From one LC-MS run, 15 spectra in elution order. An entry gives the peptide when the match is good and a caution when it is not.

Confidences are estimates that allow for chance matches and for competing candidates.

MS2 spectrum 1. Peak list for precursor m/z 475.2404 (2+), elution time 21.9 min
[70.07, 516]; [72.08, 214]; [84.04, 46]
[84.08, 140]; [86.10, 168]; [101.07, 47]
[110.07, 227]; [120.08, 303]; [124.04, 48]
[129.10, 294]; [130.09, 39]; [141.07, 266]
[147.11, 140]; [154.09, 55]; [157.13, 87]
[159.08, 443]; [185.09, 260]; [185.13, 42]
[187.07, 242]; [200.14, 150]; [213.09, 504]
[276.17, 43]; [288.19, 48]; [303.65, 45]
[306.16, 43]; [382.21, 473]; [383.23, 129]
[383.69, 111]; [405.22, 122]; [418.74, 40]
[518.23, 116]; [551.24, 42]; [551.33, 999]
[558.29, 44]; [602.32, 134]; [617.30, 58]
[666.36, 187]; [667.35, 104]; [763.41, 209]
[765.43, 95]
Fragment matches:
147.11 → y1 +K
551.33 → y5
276.17 → y5++
763.41 → y7 +PD
382.21 → y7++
187.07 → b2 +GE
129.10 → y1-H2O
130.09 → y1-NH3
159.08 → a2
185.09 → int. PD-CO
213.09 → int. PD
306.16 → int. PAH
405.22 → int. PAHV
518.23 → int. PDPAH
70.07 → P immonium
72.08 → V immonium
84.04 → E-H2O immonium
84.08 → K-NH3 immonium
110.07 → H immonium
Sequences that fit:
* GEPDPAHVK, 98%

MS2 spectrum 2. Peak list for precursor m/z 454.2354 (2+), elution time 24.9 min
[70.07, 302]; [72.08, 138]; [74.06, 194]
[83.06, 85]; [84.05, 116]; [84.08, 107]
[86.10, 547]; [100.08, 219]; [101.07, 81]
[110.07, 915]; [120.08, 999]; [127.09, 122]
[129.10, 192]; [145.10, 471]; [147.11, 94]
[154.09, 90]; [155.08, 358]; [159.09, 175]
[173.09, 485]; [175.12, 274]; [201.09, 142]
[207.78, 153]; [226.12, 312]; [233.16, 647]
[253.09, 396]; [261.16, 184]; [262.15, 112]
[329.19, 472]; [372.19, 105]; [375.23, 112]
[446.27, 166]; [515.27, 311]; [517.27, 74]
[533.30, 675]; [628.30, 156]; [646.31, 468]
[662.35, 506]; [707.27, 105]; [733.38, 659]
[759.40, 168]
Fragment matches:
147.11 → y1 +K
517.27 → y4 +QQN
759.40 → y6 +LE
261.16 → b2 +FL
646.31 → b5 +EQQ
129.10 → y1-H2O
233.16 → a2
84.05 → E-H2O immonium
84.08 → K-NH3 immonium
86.10 → L/I immonium
101.07 → Q immonium
120.08 → F immonium
Sequences that fit:
* FLEQQNK picked at isotope +1, 80%
Likely co-fragmented peptide: ATAESALSR/2 at m/z 453.24, with b2 173.09, y1 175.12, y2 262.15, y3 375.23, y4 446.27, y5 533.30, y6 662.35, y7 733.38

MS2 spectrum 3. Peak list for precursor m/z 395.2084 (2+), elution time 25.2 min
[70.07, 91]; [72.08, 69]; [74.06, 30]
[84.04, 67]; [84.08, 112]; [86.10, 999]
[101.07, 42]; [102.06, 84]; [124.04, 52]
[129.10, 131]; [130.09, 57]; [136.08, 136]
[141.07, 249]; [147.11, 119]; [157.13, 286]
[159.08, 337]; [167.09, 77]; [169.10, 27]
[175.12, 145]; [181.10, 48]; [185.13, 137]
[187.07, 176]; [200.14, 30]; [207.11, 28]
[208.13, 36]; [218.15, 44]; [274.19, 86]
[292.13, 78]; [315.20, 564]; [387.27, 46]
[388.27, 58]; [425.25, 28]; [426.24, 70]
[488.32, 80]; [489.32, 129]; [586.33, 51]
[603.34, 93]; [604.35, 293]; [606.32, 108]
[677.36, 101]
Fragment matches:
175.12 → y1 +R
274.19 → y2 +V
387.27 → y3 +L
488.32 → y4 +T
603.34 → y5 +D
187.07 → b2 +GE
159.08 → a2
72.08 → V immonium
74.06 → T immonium
84.04 → E-H2O immonium
86.10 → L/I immonium
102.06 → E immonium
Sequences that fit:
* GEDTLVR, 99%

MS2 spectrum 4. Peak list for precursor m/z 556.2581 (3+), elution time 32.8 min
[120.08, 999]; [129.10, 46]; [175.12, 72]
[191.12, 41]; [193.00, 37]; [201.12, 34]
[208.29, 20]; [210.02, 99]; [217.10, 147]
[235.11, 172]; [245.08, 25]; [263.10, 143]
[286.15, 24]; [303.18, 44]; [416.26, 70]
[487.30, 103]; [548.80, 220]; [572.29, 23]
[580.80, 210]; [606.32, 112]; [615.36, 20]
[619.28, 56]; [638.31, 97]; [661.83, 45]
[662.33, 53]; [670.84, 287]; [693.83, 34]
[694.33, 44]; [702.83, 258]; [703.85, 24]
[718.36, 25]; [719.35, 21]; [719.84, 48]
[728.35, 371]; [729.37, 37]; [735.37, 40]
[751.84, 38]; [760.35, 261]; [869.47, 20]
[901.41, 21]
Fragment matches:
175.12 → y1 +R
303.18 → y2 +Q
416.26 → y3 +L
487.30 → y4 +A
580.80 → y10++
638.31 → y11++ +D
702.83 → y12++ +E
760.35 → y13++ +D
263.10 → b2 +FD
286.15 → y2-NH3
548.80 → y10-CH4SO++
606.32 → y11-CH4SO++
670.84 → y12-CH4SO++
693.83 → y12-H2O++
694.33 → y12-NH3++
728.35 → y13-CH4SO++
751.84 → y13-NH3++
235.11 → a2
245.08 → int. DE
120.08 → F immonium
Sequences that fit:
* FDEDARGM[Oxidation]NQALQR, 99%

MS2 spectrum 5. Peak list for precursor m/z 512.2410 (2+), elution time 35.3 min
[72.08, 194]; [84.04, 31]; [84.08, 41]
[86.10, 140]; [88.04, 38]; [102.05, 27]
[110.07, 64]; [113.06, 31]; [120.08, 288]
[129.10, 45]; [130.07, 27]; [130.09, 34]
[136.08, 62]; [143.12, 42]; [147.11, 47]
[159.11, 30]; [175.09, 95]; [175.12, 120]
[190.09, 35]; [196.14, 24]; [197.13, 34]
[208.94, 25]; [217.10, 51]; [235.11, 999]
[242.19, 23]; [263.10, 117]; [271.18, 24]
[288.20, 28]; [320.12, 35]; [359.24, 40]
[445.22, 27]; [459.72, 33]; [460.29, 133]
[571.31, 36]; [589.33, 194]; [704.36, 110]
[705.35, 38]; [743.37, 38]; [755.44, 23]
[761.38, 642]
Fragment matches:
175.12 → y1 +R
288.20 → y2 +L
359.24 → y3 +A
460.29 → y4 +T
589.33 → y5 +E
704.36 → y6 +D
761.38 → y7 +G
263.10 → b2 +DF
320.12 → b3 +G
271.18 → y2-NH3
743.37 → y7-H2O
88.04 → a1
235.11 → a2
84.04 → E-H2O immonium
86.10 → L/I immonium
102.05 → E immonium
120.08 → F immonium
Sequences that fit:
* DFGDETALR, 99%

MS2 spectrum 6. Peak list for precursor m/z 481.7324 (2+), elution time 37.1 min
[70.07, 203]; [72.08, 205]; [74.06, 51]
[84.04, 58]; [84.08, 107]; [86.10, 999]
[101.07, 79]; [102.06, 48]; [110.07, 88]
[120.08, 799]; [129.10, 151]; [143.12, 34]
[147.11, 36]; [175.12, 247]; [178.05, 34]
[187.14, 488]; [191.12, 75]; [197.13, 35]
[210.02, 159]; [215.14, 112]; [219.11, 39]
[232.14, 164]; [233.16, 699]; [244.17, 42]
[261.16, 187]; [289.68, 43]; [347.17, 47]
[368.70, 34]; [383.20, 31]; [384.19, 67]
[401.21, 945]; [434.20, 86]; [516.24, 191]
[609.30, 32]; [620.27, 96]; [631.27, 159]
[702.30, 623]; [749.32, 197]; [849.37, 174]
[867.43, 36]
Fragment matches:
175.12 → y1 +R
401.21 → y3 +PE
516.24 → y4 +D
631.27 → y5 +D
702.30 → y6 +A
849.37 → y7 +F
261.16 → b2 +LF
383.20 → y3-H2O
384.19 → y3-NH3
233.16 → a2
191.12 → int. FA-CO
219.11 → int. FA
70.07 → P immonium
84.04 → E-H2O immonium
86.10 → L/I immonium
102.06 → E immonium
120.08 → F immonium
Sequences that fit:
* LFADDPER, 99%

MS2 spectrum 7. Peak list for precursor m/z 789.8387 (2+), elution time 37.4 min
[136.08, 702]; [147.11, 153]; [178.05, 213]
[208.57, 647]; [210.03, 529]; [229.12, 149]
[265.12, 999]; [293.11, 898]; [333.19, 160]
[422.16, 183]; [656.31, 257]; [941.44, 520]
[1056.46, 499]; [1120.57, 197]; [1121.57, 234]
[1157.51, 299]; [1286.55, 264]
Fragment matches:
147.11 → y1 +K
333.19 → y2 +W
656.31 → y5 +GHE
941.44 → y8 +GEV
1056.46 → y9 +D
1157.51 → y10 +T
1286.55 → y11 +E
293.11 → b2 +YE
422.16 → b3 +E
265.12 → a2
229.12 → int. EV
136.08 → Y immonium
Sequences that fit:
* YEETDGEVGHEWK, 99%

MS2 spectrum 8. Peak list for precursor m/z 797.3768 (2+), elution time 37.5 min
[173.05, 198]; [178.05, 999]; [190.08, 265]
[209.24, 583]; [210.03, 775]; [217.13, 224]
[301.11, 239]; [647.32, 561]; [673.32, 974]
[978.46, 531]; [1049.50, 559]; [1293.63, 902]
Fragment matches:
978.46 → y9
1049.50 → y10 +A
1293.63 → y12 +PF
647.32 → y12++
173.05 → b2 +DG
301.11 → b3 +Q
Sequences that fit:
* DGQPFADTLQEGSTK, 90%

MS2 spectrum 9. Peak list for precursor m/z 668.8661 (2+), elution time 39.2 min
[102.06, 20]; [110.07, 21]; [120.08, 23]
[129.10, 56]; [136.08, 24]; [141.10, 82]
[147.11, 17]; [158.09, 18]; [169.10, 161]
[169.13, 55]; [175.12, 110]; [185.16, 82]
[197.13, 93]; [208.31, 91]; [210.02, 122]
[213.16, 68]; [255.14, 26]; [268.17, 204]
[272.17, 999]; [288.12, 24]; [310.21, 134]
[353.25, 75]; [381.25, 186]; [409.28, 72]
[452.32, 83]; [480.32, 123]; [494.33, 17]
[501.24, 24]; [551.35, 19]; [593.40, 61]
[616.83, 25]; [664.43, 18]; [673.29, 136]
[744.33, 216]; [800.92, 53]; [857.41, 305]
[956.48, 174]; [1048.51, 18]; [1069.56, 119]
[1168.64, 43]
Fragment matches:
175.12 → y1 +R
272.17 → y2 +P
501.24 → y4 +ND
673.29 → y6 +GD
744.33 → y7 +A
857.41 → y8 +L
956.48 → y9 +V
1069.56 → y10 +L
1168.64 → y11 +V
169.10 → b2 +AP
268.17 → b3 +V
381.25 → b4 +L
480.32 → b5 +V
593.40 → b6 +L
664.43 → b7 +A
158.09 → y1-NH3
255.14 → y2-NH3
141.10 → a2
353.25 → a4
452.32 → a5
169.13 → int. PV-CO
185.16 → int. VL-CO
197.13 → int. PV
213.16 → int. VL
310.21 → int. PVL
409.28 → int. PVLV
Sequences that fit:
* APVLVLAGDNDPR, 99%

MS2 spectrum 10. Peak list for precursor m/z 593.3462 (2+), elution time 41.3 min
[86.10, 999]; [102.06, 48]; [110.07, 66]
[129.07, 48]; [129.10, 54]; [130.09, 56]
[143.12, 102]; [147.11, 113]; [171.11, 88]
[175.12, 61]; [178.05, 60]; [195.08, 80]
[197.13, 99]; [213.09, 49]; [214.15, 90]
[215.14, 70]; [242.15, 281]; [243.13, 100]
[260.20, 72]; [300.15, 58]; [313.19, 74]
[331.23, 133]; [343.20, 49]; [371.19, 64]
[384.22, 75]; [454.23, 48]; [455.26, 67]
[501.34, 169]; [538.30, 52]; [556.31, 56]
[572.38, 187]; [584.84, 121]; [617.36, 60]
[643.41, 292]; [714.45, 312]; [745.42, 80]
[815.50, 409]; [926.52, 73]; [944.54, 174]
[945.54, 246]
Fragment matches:
147.11 → y1 +K
260.20 → y2 +I
331.23 → y3 +A
501.34 → y5 +GL
572.38 → y6 +A
643.41 → y7 +A
714.45 → y8 +A
815.50 → y9 +T
944.54 → y10 +E
129.07 → b2 +AG
242.15 → b3 +L
371.19 → b4 +E
129.10 → y1-H2O
130.09 → y1-NH3
926.52 → y10-H2O
454.23 → b5-H2O
214.15 → a3
343.20 → a4
584.84 → precursor-NH3++
143.12 → int. GL-CO
171.11 → int. GL
300.15 → int. GLE
313.19 → int. AAGL
86.10 → L/I immonium
102.06 → E immonium
Sequences that fit:
* AGLETAAAGLAIK, 99%

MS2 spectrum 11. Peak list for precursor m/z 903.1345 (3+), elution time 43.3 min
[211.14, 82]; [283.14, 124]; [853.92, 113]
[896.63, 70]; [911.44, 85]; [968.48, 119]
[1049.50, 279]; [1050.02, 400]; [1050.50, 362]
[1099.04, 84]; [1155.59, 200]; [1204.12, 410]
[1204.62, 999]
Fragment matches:
853.92 → y16++
911.44 → y17++ +D
1049.50 → y19++ +YL
1099.04 → y20++ +V
1155.59 → y21++ +L
1204.12 → y22++ +P
283.14 → b3-H2O
1204.62 → y22++ 13C
Sequences that fit:
* DGKPLVYLDSGATSQRPTAVFEAER, 90%

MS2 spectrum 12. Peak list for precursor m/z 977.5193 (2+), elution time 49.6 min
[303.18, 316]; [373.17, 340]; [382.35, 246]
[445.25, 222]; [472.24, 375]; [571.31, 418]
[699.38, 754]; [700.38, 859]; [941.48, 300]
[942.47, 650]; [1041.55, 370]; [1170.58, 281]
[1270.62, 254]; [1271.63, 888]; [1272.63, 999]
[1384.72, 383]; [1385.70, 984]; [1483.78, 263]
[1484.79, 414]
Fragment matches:
303.18 → y3 +AGR
699.38 → y7
941.48 → y9 +NQ
373.17 → b4
472.24 → b5 +V
571.31 → b6 +V
Sequences that fit:
* SGLDVVITEVNQPALDAGR, 90%

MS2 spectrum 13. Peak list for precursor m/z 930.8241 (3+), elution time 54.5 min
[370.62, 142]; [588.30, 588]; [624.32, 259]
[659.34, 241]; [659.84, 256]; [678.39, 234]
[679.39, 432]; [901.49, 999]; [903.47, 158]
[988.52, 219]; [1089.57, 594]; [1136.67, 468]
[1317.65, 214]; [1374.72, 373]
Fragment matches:
901.49 → y9
988.52 → y10 +S
1089.57 → y11 +T
1374.72 → y14 +GDL
678.39 → b6
588.30 → b11++
659.34 → b13++ +AA
659.84 → b13++ 13C
Sequences that fit:
* RPDVPLPDGVEAAVGDLTSPGSLTDALK, 90%

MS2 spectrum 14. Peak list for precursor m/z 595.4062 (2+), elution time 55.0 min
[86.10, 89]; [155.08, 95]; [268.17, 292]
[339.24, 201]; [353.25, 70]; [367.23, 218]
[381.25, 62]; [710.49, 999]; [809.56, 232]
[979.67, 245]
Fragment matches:
710.49 → y6
809.56 → y7 +V
979.67 → y9 +GL
268.17 → b3 +LPG
381.25 → b4 +L
155.08 → int. PG
367.23 → int. PGLV
86.10 → L/I immonium
Sequences that fit:
* LPGLVPLVILR, 90%

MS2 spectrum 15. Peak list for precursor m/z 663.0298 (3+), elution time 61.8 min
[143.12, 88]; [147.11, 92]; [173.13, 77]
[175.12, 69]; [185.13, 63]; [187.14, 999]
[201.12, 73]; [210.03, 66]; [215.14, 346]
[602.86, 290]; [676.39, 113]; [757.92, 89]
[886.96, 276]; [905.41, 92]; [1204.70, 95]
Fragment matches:
147.11 → y1 +K
187.14 → y3++ +LI
1204.70 → y10
602.86 → y10++
676.39 → y11++ +F
757.92 → y12++ +Y
886.96 → y14++ +EE
215.14 → b2 +TL
Sequences that fit:
* TLEEYFPNKVHQQLIK, 90%

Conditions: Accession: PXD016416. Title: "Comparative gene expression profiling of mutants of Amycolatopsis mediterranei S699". Material from Amycolatopsis mediterranei S699 was analysed. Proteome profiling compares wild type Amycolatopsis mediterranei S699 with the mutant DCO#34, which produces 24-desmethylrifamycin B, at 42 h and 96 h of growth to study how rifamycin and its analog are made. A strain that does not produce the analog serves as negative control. Sample details: material: cells. Digestion of the proteins employed trypsin. Instrument of acquisition: Q Exactive.